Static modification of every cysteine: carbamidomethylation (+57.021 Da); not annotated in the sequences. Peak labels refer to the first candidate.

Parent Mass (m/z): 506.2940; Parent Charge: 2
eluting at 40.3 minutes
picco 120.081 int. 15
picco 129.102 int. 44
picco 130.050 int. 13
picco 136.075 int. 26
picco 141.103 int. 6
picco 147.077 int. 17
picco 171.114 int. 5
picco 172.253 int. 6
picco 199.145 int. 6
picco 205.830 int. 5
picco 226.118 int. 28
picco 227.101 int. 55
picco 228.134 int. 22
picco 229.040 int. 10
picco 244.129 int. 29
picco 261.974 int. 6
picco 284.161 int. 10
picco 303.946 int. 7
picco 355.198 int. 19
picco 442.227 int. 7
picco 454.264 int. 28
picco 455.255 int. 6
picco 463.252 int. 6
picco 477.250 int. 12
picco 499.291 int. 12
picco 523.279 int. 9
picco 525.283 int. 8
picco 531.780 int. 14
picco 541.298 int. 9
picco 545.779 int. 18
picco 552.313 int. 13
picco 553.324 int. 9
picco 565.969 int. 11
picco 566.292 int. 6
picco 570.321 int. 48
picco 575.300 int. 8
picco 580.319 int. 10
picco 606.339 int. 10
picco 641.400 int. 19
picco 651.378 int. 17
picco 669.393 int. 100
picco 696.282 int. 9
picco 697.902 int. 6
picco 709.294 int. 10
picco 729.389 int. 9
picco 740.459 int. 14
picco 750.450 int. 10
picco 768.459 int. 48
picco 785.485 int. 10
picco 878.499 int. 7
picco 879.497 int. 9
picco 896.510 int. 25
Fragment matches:
244.129  y2
499.291  b5
570.321  b6
669.393  b7
768.459  b8
896.510  b9
226.118  y2-H2O
227.101  y2-NH3
552.313  b6-H2O
651.378  b7-H2O
750.450  b8-H2O
878.499  b9-H2O
879.497  b9-NH3
641.400  a7
171.114  VA internal
199.145  VV internal
228.134  VQ internal
284.161  PSV internal
355.198  PSVA internal
454.264  PSVAV internal
Proposed peptide: KSPSVAVVQP (99%)
Modified residues: none
Chemical formula: C45H78N12O14
Monoisotopic mass: 1010.5760 Da
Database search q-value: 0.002
From protein: Electrogenic aspartate/glutamate antiporter SLC25A12, mitochondrial (SLC25A12, O75746)
Species: Homo sapiens
Precursor neutral mass: 1010.573 Da
Residues the ladder does not order: K1-V5

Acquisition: The sample was prepared from Homo sapiens. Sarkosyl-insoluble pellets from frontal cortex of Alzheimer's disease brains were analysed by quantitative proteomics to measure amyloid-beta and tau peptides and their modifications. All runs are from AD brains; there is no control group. Sample details: material: frontal cortex; clinical group: Alzheimer's disease. Protease: Lys-N. Data were collected with HCD fragmentation on Orbitrap Eclipse.